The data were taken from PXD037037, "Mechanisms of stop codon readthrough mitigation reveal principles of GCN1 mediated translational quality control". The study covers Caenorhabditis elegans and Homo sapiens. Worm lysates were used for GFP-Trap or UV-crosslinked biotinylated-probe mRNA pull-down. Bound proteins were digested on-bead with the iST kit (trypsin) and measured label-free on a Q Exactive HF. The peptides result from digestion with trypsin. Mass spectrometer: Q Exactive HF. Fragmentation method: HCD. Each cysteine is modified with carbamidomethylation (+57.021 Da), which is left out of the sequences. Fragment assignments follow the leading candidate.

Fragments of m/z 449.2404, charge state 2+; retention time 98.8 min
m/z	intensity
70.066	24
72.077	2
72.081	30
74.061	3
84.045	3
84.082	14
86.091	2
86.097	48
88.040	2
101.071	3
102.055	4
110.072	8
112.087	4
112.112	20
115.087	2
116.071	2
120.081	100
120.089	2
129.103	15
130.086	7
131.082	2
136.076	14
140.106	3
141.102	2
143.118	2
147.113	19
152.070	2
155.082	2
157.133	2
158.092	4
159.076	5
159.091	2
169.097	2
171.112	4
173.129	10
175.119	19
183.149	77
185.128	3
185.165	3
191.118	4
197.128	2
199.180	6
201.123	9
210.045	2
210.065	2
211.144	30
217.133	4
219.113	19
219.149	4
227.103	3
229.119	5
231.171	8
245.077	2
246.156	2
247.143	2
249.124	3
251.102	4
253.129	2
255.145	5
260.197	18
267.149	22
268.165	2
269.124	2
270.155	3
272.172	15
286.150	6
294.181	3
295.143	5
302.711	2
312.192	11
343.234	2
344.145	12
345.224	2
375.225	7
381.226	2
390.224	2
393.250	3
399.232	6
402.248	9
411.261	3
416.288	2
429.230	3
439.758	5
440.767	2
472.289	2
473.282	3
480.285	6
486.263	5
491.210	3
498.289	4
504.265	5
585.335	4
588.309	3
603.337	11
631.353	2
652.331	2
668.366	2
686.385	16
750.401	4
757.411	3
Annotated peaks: 72.081 [imm(V)], 84.045 [imm(E-H2O)], 84.082 [imm(K-NH3)], 86.097 [imm(L/I)], 88.040 [imm(D)], 102.055 [imm(E)], 120.081 [imm(F)], 129.103 [y1-H2O], 130.086 [y1-NH3], 147.113 [y1], 260.197 [y2], 267.149 [a2], 295.143 [b2], 344.145 [internal VED], 375.225 [y3], 486.263 [y4-H2O], 491.210 [internal FVED], 504.265 [y4], 603.337 [y5], 750.401 [y6]
Best match: FFVEDLK
Assignment confidence: 0.99
Elemental formula: C44H64N8O12
Monoisotopic mass: 896.4644 Da
Backbone bonds with an ion: 6 of 6
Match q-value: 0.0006
Protein's organism: Caenorhabditis elegans
Order not fixed by the main ion series: none